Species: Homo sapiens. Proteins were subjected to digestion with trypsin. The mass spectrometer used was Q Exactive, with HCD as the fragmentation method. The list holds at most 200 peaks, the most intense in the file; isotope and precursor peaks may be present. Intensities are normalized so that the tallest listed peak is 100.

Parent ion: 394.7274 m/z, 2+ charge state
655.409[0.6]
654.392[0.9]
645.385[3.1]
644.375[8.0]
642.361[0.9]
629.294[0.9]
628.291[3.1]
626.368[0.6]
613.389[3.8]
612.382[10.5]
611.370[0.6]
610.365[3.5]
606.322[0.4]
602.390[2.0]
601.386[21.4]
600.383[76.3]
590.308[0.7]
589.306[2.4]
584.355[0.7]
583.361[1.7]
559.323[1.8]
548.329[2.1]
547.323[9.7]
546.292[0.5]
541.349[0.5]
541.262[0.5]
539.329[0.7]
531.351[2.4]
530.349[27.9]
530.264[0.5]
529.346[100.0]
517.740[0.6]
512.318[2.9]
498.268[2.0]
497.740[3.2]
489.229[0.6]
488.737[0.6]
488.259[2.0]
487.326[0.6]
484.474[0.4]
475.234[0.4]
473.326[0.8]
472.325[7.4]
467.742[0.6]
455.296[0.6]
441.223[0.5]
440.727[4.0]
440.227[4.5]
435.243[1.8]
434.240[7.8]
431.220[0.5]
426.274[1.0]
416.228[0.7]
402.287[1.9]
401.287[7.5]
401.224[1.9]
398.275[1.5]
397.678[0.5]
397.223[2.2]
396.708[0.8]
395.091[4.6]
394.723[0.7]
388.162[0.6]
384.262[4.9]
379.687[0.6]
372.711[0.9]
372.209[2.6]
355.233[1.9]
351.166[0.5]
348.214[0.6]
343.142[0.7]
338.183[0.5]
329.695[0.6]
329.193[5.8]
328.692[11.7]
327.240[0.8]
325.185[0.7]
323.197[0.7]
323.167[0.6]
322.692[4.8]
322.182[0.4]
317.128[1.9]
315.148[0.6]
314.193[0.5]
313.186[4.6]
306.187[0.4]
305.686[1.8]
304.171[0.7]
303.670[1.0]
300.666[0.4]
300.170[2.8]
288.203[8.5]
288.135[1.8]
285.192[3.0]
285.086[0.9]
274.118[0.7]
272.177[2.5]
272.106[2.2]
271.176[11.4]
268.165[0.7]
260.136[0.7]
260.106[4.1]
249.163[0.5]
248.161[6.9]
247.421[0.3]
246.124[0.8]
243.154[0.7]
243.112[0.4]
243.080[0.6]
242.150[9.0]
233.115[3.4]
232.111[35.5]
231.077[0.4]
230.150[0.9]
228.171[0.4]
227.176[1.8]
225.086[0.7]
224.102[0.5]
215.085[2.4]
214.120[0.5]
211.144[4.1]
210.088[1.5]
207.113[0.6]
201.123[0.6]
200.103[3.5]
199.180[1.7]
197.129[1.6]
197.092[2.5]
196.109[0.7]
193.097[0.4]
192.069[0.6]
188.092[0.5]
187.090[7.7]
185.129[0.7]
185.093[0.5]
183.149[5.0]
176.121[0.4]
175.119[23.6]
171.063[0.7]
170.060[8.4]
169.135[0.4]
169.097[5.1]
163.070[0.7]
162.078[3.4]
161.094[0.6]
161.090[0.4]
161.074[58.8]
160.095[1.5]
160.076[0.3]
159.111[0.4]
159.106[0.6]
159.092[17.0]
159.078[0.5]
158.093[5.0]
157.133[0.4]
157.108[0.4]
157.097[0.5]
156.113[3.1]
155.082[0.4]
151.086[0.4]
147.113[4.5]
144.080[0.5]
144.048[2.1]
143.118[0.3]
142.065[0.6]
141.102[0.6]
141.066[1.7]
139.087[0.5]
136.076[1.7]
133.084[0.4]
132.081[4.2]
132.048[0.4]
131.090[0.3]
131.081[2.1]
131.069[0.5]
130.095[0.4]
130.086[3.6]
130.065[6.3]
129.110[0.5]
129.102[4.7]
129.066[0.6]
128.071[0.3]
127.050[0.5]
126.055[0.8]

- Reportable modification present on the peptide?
  Yes, the peptide bears carbamidomethylation on the N-terminus.

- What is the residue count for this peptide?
  Length: 7 residues.

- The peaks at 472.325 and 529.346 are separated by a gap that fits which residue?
  The gap equals 57.021 and corresponds to glycine (G), which has a residue mass of 57.021.

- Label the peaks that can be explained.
  529.35 [y5]; 600.38 [y6]; 161.07 [a1]; 232.11 [a2]; 530.35 [y5 iso1]; 175.12 [y1]; 601.39 [y6 iso1]; 271.18 [y2-NH3]; 242.15 [int GAL]; 288.20 [y2]; 401.29 [y3]; 472.33 [y4]; 158.09 [y1-NH3]; 384.26 [y3-NH3]; 313.19 [int AGAL]; 260.11 [b2]; 200.10 [int AGA]; 162.08 [a1 iso1]; 233.12 [a2 iso1]; 512.32 [y5-NH3]; 272.18 [y2-NH3 iso1]; 531.35 [y5 iso2]; 602.39 [y6 iso2]; 402.29 [y3 iso1]; 355.23 [int GALL]; 317.13 [b3]; 227.18 [int LL]; 199.18 [int LL-CO]; 583.36 [y6-NH3]; 473.33 [y4 iso1]; 243.15 [int GAL iso1]; 185.13 [int AL]; 388.16 [b4]; 455.30 [y4-NH3]; 129.07 [int AG]; 176.12 [y1 iso1]; 157.13 [int AL-CO]; 157.11 [y1-H2O]

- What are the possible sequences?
  [Carbamidomethyl]-MAGALLR
Probability correct: 85%

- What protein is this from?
  Gap junction alpha-3 protein (GJA3, Q9Y6H8), residues 141 to 147.

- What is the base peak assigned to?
  Identity of m/z 529.346: y5 - the last 5 residues (GALLR), charge 1+.

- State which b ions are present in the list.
  b2, b3 and b4.

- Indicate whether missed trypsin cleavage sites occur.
  There are none.